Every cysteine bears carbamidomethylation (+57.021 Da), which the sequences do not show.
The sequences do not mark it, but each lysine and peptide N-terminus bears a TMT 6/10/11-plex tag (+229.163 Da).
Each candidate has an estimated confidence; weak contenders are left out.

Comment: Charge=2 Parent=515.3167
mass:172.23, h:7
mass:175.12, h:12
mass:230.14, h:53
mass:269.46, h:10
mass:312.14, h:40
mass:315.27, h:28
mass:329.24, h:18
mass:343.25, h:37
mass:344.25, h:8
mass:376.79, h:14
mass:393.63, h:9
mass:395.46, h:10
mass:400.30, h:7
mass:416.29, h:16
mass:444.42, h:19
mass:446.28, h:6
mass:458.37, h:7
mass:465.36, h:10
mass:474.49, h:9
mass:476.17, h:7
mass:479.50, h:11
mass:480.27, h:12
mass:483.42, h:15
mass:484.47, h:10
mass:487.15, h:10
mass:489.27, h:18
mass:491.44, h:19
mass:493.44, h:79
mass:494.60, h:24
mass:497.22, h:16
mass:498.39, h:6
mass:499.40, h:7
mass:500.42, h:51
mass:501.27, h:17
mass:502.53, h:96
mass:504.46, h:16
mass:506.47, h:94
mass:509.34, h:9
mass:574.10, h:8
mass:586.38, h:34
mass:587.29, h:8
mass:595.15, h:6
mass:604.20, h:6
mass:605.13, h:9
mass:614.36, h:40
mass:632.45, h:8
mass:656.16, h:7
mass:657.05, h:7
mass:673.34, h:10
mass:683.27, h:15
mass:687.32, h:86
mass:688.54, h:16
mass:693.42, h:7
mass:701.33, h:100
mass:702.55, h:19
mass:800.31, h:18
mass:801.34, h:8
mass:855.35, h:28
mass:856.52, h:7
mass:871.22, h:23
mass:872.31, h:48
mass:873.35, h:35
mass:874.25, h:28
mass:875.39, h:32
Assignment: ITGLSPGR (0.99)
PTMs: only the fixed ones
Chemical formula: C42[13C]4H81N12[15N]O13
Calculated mass: 1028.6181 Da
Explained intensity: 38%
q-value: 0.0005
Organism: Homo sapiens
Fragment matches:
mass:172.23, h:7, label:?
mass:175.12, h:12, label:y1
mass:230.14, h:53, label:?
mass:269.46, h:10, label:?
mass:312.14, h:40, label:?
mass:315.27, h:28, label:a1
mass:329.24, h:18, label:y3
mass:343.25, h:37, label:b1
mass:344.25, h:8, label:?
mass:376.79, h:14, label:?
mass:393.63, h:9, label:?
mass:395.46, h:10, label:?
mass:400.30, h:7, label:?
mass:416.29, h:16, label:y4 or a2
mass:444.42, h:19, label:b2
mass:446.28, h:6, label:?
mass:458.37, h:7, label:?
mass:465.36, h:10, label:?
mass:474.49, h:9, label:?
mass:476.17, h:7, label:?
mass:479.50, h:11, label:?
mass:480.27, h:12, label:?
mass:483.42, h:15, label:b3-H2O
mass:484.47, h:10, label:?
mass:487.15, h:10, label:?
mass:489.27, h:18, label:?
mass:491.44, h:19, label:?
mass:493.44, h:79, label:?
mass:494.60, h:24, label:?
mass:497.22, h:16, label:?
mass:498.39, h:6, label:?
mass:499.40, h:7, label:?
mass:500.42, h:51, label:?
mass:501.27, h:17, label:?
mass:502.53, h:96, label:?
mass:504.46, h:16, label:?
mass:506.47, h:94, label:parent-H2O^2+
mass:509.34, h:9, label:?
mass:574.10, h:8, label:?
mass:586.38, h:34, label:y6
mass:587.29, h:8, label:y6 iso1
mass:595.15, h:6, label:?
mass:604.20, h:6, label:?
mass:605.13, h:9, label:?
mass:614.36, h:40, label:b4
mass:632.45, h:8, label:?
mass:656.16, h:7, label:?
mass:657.05, h:7, label:?
mass:673.34, h:10, label:?
mass:683.27, h:15, label:b5-H2O
mass:687.32, h:86, label:y7
mass:688.54, h:16, label:?
mass:693.42, h:7, label:?
mass:701.33, h:100, label:b5
mass:702.55, h:19, label:?
mass:800.31, h:18, label:?
mass:801.34, h:8, label:?
mass:855.35, h:28, label:b7
mass:856.52, h:7, label:b7 iso1
mass:871.22, h:23, label:?
mass:872.31, h:48, label:?
mass:873.35, h:35, label:?
mass:874.25, h:28, label:?
mass:875.39, h:32, label:?

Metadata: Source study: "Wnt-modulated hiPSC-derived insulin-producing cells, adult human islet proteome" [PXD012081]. Sample organism: Homo sapiens. Recorded for this sample: run type: fraction series; material: hiPSC-derived pancreatic endocrine cells and adult pancreatic islets (mixed in TMT pool); extract: basic pH reversed-phase peptide fraction. The protease used was trypsin. Instrument used: Orbitrap Fusion. Fragmentation used: CID. Low-resolution MS/MS; allow 0.5 m/z on fragment masses.